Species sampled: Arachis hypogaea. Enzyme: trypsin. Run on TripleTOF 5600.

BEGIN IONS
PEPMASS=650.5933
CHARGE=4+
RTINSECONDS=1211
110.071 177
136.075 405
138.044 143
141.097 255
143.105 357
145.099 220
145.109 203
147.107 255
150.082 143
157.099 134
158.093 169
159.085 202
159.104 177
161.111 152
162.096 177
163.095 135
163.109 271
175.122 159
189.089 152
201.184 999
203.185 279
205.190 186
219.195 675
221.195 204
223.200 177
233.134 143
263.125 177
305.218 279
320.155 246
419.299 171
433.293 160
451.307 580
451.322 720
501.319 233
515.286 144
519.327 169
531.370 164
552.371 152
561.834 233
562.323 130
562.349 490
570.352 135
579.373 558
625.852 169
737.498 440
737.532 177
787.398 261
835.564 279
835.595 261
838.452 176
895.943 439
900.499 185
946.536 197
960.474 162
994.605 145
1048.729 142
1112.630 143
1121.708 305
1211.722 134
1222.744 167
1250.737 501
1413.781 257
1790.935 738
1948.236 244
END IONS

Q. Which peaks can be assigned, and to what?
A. y1+ (451.322), y2+ (579.373), b1+ (737.498), b2++ (433.293), b3+ (994.605), b4++ (561.834), b5+ (1250.737), b6+ (1413.781), b8++ (838.452), b9+ (1790.935), y2-NH3+ (562.349), imm Y (136.075)

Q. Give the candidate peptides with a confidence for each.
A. (itraq8)-K(itraq8)QEQQYFDDMVQK(itraq8) [0.99]

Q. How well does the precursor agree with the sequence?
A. Theoretical m/z 650.6043; mass error -16.9 ppm.